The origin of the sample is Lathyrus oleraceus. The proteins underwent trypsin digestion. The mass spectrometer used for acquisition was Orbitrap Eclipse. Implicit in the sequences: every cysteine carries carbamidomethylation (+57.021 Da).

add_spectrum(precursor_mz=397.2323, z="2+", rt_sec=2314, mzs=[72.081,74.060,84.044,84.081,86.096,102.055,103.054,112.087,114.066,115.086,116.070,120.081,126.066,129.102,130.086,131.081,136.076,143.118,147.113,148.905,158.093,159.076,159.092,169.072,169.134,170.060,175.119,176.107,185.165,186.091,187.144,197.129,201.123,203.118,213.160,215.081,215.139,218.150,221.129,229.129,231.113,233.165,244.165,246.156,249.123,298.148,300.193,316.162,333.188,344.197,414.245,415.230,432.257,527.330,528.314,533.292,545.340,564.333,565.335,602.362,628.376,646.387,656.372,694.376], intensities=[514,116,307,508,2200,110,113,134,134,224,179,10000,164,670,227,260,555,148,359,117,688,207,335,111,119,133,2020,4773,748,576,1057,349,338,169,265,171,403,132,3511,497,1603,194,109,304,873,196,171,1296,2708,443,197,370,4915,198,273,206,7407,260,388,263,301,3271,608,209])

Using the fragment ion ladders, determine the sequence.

The precursor sits at m/z 397.2323 with charge 2+, so the neutral mass is 792.450 Da.

y-ion series, C-terminus onward, starting at 19.018 (water plus a proton):
y1 175.119: +156.101 = R
y2 246.156: +71.037 = A
y3 333.188: +87.032 = S
y4 432.257: +99.069 = V
y5 545.340: +113.083 = L/I
y6 646.387: +101.047 = T
Final y -> MH+: 147.07 = F

For the matched peptide, FTLVSAR, the calculated mass is 792.449 Da. Caveat: nothing in these steps tells L from I.

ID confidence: near certain
Fragment matches: {"72.081": "imm V", "74.060": "imm T", "86.096": "imm L/I", "112.087": "imm R-NH3", "120.081": "imm F", "131.081": "SA-CO internal", "158.093": "y1-NH3+", "159.076": "SA internal", "175.119": "y1+", "185.165": "LV-CO internal", "187.144": "TL-CO internal", "197.129": "TL-H2O internal", "213.160": "LV internal", "215.139": "TL internal", "221.129": "a2+", "229.129": "y2-NH3+", "231.113": "b2-H2O+", "246.156": "y2+", "249.123": "b2+", "300.193": "LVS internal", "316.162": "y3-NH3+", "333.188": "y3+", "344.197": "b3-H2O+", "414.245": "y4-H2O+", "415.230": "y4-NH3+", "432.257": "y4+", "527.330": "y5-H2O+", "528.314": "y5-NH3+", "545.340": "y5+", "628.376": "y6-H2O+", "646.387": "y6+"}